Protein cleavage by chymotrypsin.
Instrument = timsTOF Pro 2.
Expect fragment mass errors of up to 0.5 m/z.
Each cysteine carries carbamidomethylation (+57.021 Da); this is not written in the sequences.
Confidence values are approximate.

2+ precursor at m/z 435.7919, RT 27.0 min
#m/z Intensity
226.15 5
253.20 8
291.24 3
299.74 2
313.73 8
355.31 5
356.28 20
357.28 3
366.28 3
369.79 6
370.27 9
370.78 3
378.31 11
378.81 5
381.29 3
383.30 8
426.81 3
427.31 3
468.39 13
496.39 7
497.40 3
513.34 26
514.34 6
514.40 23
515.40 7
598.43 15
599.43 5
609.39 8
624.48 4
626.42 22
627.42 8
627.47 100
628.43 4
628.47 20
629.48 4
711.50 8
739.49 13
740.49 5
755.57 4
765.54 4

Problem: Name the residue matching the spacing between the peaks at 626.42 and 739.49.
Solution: The gap amounts to 113.07; the matching residue is leucine or isoleucine (L/I) at residue mass 113.08.

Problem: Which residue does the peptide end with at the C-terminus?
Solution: L/I = leucine or isoleucine.

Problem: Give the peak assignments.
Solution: 226.15 [b2-H2O+]; 370.27 [b6++]; 378.31 [y6++]; 426.81 [precursor-H2O++]; 513.34 [b4+]; 514.40 [y4+]; 515.40 [y4+ 13C]; 598.43 [a5+]; 609.39 [b5-NH3+]; 626.42 [b5+]; 627.47 [y5+]; 628.43 [y5+ 13C]; 711.50 [a6+]; 739.49 [b6+]; 740.49 [b6+ 13C]; 755.57 [y6+]

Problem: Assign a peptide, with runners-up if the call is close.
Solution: DKIRIIL (0.95)

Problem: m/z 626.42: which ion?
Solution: At m/z 626.42 the ion is b5+, which denotes the first 5 residues (DKIRI), charge 1+.

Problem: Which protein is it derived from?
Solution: Syntaxin-binding protein 1 (STXBP1, P61764), residues 403 to 409 (other genes whose proteins hold it: 1).

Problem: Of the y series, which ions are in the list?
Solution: y4, y5 and y6.